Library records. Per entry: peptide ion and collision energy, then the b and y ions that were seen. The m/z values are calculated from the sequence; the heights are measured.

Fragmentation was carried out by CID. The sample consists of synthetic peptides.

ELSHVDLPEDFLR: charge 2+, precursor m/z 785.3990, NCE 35
```text
435.271|90 y3
467.225|40 b4
550.298|40 y4
552.290|20 y9 2+
566.293|110 b5
620.820|170 y10 2+
664.336|120 y11 2+
679.341|20 y5
681.320|80 b6
720.878|40 y12 2+
776.394|999 y6
794.404|60 b7
889.478|170 y7
1004.505|410 y8
1020.500|10 b9
1103.573|170 y9
1135.527|50 b10
1327.664|10 y11
1395.679|10 b12
```

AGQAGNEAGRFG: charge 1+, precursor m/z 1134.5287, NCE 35
```text
379.209|80 y3
385.183|30 b5
436.230|90 y4
499.226|30 b6
507.267|929 y5
628.269|110 b7
636.310|140 y6
699.306|100 b8
750.353|120 y7
756.327|50 b9
807.374|210 y8
878.411|400 y9
912.428|999 b10
1006.470|200 y10
1059.497|290 b11
1063.492|60 y11
```

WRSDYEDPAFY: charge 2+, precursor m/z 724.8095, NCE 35
```text
329.150|70 y2
497.239|130 y4
525.220|20 b8 2+
545.247|10 b4
560.738|40 b9 2+
612.266|40 y5
634.273|999 b10 2+
708.310|10 b5
837.353|60 b6
952.380|210 b7
1120.469|180 b9
1267.538|40 b10
```

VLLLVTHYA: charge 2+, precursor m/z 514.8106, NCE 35
```text
213.160|480 b2
253.118|220 y2
326.244|440 b3
388.755|30 b7 2+
390.177|160 y3
408.734|170 y7 2+
439.328|519 b4
465.276|20 y8 2+
470.287|280 b8 2+
491.225|569 y4
538.396|350 b5
590.293|799 y5
639.444|110 b6
703.377|589 y6
776.503|390 b7
816.461|999 y7
929.545|20 y8
939.566|70 b8
```

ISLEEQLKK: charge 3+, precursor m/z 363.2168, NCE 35
```text
201.123|120 b2
258.679|10 y4 2+
314.207|20 b3
323.200|30 y5 2+
388.292|70 y3
444.263|989 y7 2+
487.779|999 y8 2+
645.393|20 y5
```